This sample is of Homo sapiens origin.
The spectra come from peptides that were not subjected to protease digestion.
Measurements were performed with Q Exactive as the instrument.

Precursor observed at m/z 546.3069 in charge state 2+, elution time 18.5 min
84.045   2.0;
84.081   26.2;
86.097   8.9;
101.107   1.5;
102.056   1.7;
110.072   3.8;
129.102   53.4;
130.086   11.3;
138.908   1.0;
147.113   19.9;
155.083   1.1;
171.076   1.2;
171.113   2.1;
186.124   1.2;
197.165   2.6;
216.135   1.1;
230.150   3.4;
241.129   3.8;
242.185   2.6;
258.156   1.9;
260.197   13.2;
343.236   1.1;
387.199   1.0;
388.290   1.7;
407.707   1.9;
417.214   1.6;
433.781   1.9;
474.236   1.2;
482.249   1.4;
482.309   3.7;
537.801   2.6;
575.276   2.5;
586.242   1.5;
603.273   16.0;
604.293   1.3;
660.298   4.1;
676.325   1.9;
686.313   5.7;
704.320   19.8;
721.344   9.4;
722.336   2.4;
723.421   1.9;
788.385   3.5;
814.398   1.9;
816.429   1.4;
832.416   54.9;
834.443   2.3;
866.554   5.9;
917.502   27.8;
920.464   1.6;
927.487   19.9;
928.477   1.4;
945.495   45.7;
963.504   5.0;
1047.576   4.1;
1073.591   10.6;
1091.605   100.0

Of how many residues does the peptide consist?
Peptide length = 9 residues.

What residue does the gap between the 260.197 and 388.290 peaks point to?
That is a gap of 128.093, so it matches lysine (K) (residue mass 128.095).

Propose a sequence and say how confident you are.
1) TRESETKLK, probability 99%

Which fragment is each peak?
84.045 immonium E-H2O | 84.081 immonium K-NH3 | 86.097 immonium L/I | 101.107 immonium K | 102.056 immonium E | 129.102 y1-H2O | 130.086 y1-NH3 | 147.113 y1 | 230.150 internal TK | 241.129 b2-NH3 | 242.185 y2-H2O | 258.156 b2 | 260.197 y2 | 343.236 internal TKL | 387.199 b3 | 388.290 y3 | 407.707 b7-H2O²⁺ | 575.276 a5 | 586.242 b5-NH3 | 603.273 b5 | 676.325 a6 | 686.313 b6-H2O | 704.320 b6 | 814.398 b7-H2O | 832.416 b7 | 917.502 a8 | 927.487 b8-H2O | 928.477 b8-NH3 | 945.495 b8 | 1091.605 prec

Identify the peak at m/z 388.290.
m/z 388.290 is due to y3, that is, the last 3 residues (KLK), charge 1+.

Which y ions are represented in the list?
y1, y2 and y3.

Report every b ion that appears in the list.
b2, b3, b5, b6, b7 and b8.

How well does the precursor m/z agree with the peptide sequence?
Calculated m/z 546.3064 implies an error of +0.9 ppm.